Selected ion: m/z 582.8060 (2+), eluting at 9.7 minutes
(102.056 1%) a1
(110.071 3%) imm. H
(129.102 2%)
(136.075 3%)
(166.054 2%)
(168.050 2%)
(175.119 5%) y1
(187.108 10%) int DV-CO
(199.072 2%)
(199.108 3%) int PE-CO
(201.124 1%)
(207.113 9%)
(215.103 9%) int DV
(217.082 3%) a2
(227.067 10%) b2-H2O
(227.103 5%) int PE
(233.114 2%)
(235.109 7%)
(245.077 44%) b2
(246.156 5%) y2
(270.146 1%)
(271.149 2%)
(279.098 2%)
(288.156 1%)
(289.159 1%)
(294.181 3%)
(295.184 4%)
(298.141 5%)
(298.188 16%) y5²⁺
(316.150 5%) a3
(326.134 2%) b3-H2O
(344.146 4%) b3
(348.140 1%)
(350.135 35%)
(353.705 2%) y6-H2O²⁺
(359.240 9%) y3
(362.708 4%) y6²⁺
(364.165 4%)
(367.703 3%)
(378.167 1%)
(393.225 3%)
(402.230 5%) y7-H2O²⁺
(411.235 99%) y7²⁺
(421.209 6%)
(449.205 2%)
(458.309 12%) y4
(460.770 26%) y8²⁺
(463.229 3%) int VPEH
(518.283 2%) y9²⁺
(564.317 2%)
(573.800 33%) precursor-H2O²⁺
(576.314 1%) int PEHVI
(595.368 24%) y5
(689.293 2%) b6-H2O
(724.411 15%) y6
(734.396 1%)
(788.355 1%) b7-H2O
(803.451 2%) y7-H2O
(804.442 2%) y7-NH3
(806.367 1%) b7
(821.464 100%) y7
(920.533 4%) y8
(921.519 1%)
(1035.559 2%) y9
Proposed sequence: EDVPEHVIAR
Est. probability: 99%
Modifications: none; Monoisotopic mass: 1163.5935 Da; Share of listed intensity explained: 81%; Backbone bonds with an ion: 9 of 9; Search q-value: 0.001; Observed mass: 1163.597 Da; Order not shown by the fragments: none

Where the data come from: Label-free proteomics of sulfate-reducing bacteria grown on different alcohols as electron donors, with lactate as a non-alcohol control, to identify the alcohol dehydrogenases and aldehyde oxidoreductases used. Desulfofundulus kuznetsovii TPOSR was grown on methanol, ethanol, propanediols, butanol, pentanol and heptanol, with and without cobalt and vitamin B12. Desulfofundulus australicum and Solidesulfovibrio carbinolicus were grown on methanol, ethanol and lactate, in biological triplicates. Experimental condition: organism: Desulfofundulus kuznetsovii; strain: TPOSR; material: cells; genotype: wild type; treatment: electron donor: butanol; dose: 5 mM; medium: sulfate basal medium with cobalt and vitamin B12; time: mid-exponential phase; setting: 55 °C. Proteolysis was carried out with trypsin. Fragmentation by HCD; spectra measured on Orbitrap Exploris 480.